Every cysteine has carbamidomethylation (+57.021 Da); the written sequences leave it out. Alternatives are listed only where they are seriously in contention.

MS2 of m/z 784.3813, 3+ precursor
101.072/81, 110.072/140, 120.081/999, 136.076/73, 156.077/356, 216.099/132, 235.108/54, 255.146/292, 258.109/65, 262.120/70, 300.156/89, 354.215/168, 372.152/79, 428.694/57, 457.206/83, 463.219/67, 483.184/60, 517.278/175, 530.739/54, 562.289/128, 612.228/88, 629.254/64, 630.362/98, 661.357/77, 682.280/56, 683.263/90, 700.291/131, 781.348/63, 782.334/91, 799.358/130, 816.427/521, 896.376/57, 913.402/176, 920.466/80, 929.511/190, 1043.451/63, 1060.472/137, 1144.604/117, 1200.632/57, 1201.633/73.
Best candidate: QENQEAVGGFFSQIGELYVVH [firm]
Modified residues: none
Formula: C106H155N27O34
Calculated monoisotopic mass: 2350.1230 Da
Matched intensity: 89%
From protein: Protein NipSnap homolog 1 (NIPSNAP1, Q9BPW8)
Organism: Homo sapiens
Observed mass: 2350.122 Da
Peak assignments: F immonium (120.081); y_7 (816.427); y_1 (156.077); y_2 (255.146); y_8 (929.511); b_9 (913.402); y_4 (517.278); y_3 (354.215); H immonium (110.072); b_10 (1060.472); internal SQ (216.099); b_6 (700.291); b_7 (799.358); y_10 (1144.604); y_5 (630.362); b_7-NH3 (782.334); b_6-NH3 (683.263); internal EAV (300.156); b_5-NH3 (612.228); a_1 (101.072); b_3 (372.152); Y immonium (136.076); internal GGF (262.120); internal GELY (463.219); b_2 (258.109); b_5 (629.254); b_10-NH3 (1043.451); b_7-H2O (781.348); b_4-NH3 (483.184); b_9-NH3 (896.376); b_6-H2O (682.280); internal FS (235.108)

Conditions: organism=Homo sapiens. Sample details: material: kidney tissue; method: LC-MS/MS, Q Exactive HF. How were the ions fragmented? By HCD.